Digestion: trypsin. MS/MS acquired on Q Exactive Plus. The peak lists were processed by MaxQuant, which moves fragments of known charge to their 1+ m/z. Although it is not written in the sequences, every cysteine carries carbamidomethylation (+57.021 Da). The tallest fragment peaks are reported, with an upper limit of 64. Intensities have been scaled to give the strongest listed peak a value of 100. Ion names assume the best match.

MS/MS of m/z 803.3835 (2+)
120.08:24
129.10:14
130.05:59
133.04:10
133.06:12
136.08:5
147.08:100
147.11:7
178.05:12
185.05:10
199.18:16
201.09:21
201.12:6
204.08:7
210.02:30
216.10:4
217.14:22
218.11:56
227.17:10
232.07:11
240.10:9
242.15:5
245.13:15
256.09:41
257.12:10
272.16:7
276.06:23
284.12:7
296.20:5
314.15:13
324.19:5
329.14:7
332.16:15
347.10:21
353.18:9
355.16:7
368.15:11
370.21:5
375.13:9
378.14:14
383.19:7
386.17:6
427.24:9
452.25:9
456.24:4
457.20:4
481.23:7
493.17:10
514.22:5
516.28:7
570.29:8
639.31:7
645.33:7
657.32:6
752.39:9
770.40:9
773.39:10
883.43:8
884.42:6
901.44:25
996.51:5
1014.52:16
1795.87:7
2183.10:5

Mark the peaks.
y1 +Q 147.08; y2 +A 218.11; y3 +C 378.14; y4 +D 493.17; b2 +ML 245.13; b3 +S 332.16; b5 +LA 516.28; b6 +E 645.33; b7 +Q 773.39; b8 +Q 901.44; b9 +L 1014.52; y1-NH3 130.05; y2-NH3 201.09; b3-H2O 314.15; b4-H2O 427.24; b8-H2O 883.43; b8-NH3 884.42; b9-H2O 996.51; a2 217.14; int(LS) 201.12; int(CA-CO) 204.08; int(CA) 232.07; int(QL) 242.15; int(QQ) 257.12; int(SLA) 272.16; int(DC) 276.06; int(AEQ) 329.14; int(DCA) 347.10; int(EQQ-H2O) 368.15; int(QQL) 370.21; int(VDC) 375.13; int(EQQ) 386.17; int(QLVD) 456.24; int(AEQQ) 457.20; imm C(cam) 133.04

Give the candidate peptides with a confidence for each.
- MLSLAEQQLVDCAQ: 0.99

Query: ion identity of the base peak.
The peak at m/z 147.08 is assigned to y1, which represents the last residue (Q), charge 1+.

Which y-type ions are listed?
y1, y2, y3 and y4.